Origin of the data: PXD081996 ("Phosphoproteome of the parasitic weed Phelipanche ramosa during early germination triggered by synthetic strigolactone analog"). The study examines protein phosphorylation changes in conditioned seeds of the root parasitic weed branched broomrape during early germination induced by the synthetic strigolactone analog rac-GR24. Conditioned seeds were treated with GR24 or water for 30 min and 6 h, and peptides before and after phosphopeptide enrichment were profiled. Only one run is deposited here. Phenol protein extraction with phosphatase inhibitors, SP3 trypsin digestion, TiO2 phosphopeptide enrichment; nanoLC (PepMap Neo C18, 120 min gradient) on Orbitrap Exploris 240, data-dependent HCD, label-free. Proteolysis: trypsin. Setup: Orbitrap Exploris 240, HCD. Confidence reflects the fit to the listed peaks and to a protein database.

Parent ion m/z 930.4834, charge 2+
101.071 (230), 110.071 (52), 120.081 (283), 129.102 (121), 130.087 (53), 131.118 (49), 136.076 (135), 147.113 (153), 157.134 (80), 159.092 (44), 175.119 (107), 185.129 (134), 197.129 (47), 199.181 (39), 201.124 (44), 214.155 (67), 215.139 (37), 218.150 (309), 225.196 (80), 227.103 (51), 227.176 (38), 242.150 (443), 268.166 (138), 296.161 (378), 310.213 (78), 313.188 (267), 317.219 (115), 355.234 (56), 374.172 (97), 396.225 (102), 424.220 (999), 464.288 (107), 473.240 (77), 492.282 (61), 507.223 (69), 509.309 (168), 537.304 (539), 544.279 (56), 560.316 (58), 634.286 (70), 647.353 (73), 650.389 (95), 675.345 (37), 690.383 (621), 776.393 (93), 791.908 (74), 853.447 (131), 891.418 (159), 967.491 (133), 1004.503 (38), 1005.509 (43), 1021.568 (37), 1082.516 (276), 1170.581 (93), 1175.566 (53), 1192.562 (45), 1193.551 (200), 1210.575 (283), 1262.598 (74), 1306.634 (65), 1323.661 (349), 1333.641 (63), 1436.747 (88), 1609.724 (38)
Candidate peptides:
#1 [Gln->pyro-Glu]-QALQLLQDNYPEFVAK [99%]
Modifications: cyclisation to pyroglutamate on the N-terminus
Elemental formula: C86H130N20O26
Calculated mass: 1858.9465 Da
Mass error: +3.1 ppm
Bond coverage: 12 of 15
Measured neutral mass: 1858.952 Da
Order not fixed by the main ion series: Q1-L3, P11-E12
Annotation: 101.07 = immonium Q; 120.08 = immonium F; 129.10 = y(1)-H2O; 130.09 = y(1)-NH3; 136.08 = immonium Y; 147.11 = y(1); 157.13 = AL-CO internal; 185.13 = AL internal; 199.18 = LL-CO internal; 201.12 = y(2)-NH3; 214.16 = LQ-CO internal; 218.15 = y(2); 227.10 = PE internal; 227.18 = LL internal; 242.15 = LQ internal; 268.17 = a(3); 296.16 = b(3); 313.19 = ALQ internal; 317.22 = y(3); 355.23 = LQL internal; 374.17 = PEF internal; 396.23 = a(4); 424.22 = b(4); 464.29 = y(4); 473.24 = PEFV internal; 509.31 = a(5); 537.30 = b(5); 544.28 = PEFVA internal; 650.39 = b(6); 690.38 = y(6); 853.45 = y(7); 967.49 = y(8); 1082.52 = y(9); 1170.58 = b(10); 1192.56 = y(10)-H2O; 1193.55 = y(10)-NH3; 1210.58 = y(10); 1306.63 = y(11)-NH3; 1323.66 = y(11); 1436.75 = y(12)